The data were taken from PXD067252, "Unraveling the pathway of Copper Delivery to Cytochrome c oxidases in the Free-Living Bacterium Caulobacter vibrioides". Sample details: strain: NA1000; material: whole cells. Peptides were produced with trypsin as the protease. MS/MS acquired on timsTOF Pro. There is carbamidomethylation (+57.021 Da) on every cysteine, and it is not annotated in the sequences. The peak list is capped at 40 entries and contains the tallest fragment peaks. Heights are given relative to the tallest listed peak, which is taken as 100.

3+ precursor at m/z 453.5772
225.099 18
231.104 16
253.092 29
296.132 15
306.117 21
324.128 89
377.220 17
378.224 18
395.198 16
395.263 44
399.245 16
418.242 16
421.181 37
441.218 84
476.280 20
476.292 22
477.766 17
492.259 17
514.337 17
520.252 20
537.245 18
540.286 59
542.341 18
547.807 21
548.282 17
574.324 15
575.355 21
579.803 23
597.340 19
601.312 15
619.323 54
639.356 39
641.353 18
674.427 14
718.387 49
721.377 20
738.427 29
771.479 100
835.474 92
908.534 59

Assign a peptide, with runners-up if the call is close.
TVADHPVVVFM[Oxidation]K [99%]

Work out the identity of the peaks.
377.220 y3-CH4SO, 395.263 PVVV internal, 418.242 y7^2+, 421.181 ADHP internal, 441.218 y3, 540.286 y4, 547.807 y10-CH4SO^2+, 575.355 y5-CH4SO, 579.803 y10^2+, 639.356 y5, 674.427 y6-CH4SO, 738.427 y6, 771.479 y7-CH4SO, 835.474 y7, 908.534 y8-CH4SO